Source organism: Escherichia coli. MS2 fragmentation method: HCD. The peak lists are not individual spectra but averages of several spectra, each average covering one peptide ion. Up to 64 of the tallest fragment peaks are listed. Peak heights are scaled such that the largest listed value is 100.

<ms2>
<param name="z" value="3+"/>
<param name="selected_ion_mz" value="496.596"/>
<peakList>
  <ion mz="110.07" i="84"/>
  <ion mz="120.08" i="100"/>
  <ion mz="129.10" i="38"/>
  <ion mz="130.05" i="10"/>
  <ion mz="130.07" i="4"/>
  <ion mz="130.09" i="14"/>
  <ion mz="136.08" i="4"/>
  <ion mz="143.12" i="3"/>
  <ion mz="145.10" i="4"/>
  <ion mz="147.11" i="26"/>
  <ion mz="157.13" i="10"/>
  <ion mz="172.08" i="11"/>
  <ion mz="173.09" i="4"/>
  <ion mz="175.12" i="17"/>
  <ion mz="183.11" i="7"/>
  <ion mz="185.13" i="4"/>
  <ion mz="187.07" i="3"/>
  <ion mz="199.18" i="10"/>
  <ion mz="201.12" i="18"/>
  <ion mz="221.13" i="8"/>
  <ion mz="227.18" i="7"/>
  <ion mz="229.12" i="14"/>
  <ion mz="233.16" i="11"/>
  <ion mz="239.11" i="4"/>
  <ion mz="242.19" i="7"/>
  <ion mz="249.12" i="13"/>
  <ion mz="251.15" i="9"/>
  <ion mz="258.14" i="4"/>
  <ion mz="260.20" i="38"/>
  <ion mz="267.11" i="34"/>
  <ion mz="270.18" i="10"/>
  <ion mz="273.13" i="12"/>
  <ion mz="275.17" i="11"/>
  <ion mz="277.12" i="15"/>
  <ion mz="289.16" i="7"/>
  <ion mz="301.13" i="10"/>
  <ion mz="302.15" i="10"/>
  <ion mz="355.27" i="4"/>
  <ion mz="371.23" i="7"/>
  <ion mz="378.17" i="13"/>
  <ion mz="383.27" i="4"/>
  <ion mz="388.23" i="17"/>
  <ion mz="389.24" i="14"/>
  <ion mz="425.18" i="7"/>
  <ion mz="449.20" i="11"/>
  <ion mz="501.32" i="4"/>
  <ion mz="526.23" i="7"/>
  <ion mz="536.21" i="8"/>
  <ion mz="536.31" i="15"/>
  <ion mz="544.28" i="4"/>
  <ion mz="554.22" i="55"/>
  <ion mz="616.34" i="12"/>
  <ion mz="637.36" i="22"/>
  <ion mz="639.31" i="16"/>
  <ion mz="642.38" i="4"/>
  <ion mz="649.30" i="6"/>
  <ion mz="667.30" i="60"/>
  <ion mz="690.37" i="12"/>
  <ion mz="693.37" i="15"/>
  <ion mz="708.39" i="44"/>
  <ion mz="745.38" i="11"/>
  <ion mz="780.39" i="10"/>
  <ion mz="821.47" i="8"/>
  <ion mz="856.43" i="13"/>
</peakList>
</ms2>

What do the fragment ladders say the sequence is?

The precursor at m/z 496.596 with charge 3+ has a neutral mass of 1486.766 Da.

The y-ion series, read from the C-terminus, with a start of 19.018 (water plus a proton):
y1 147.11: +128.09 = K
y2 260.20: +113.09 = L/I
y3 389.24: +129.04 = E
y4 536.31: +147.07 = F
y5 637.36: +101.05 = T
y6 708.39: +71.03 = A
y7 821.47: +113.08 = L/I
From the last y ion to the intact peptide (MH+): 666.30 = an unread stretch

b ladder, starting at 1.007 for a proton, read from the N-terminus:
b2 267.11: +266.10 = a mass that would fit E + H
b4 425.18: +158.07 = a mass that would fit A + S, or G + T
b5 554.22: +129.04 = E
b6 667.30: +113.08 = L/I
b7 780.39: +113.09 = L/I

What the steps support is [266.10 Da][158.07 Da]ELLATFELK; they leave the rest open. Any L could be I.

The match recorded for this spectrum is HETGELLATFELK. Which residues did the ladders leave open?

- HE: calculated 266.102, observed 266.10
- TG: calculated 158.069, observed 158.07
Peptide mass: 1486.767 Da (calculated).

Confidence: near certain, 99%
Peaks accounted for:
110.07 → Imm-H
120.08 → Imm-F
129.10 → y1-H2O
130.09 → y1-NH3
145.10 → int(AT-CO)
147.11 → y1
157.13 → int(LA-CO)
173.09 → int(AT)
185.13 → int(LA)
187.07 → int(GE)
199.18 → int(LL-CO)
221.13 → int(TF-CO)
227.18 → int(LL)
239.11 → a2
242.19 → y2-H2O
249.12 → int(TF)
260.20 → y2
267.11 → b2
277.12 → int(FE)
371.23 → y3-H2O
378.17 → int(TFE)
389.24 → y3
425.18 → b4
449.20 → int(ATFE)
526.23 → a5
536.21 → b5-H2O
536.31 → y4
554.22 → b5
637.36 → y5
639.31 → a6
649.30 → b6-H2O
667.30 → b6
690.37 → y6-H2O
708.39 → y6
780.39 → b7
821.47 → y7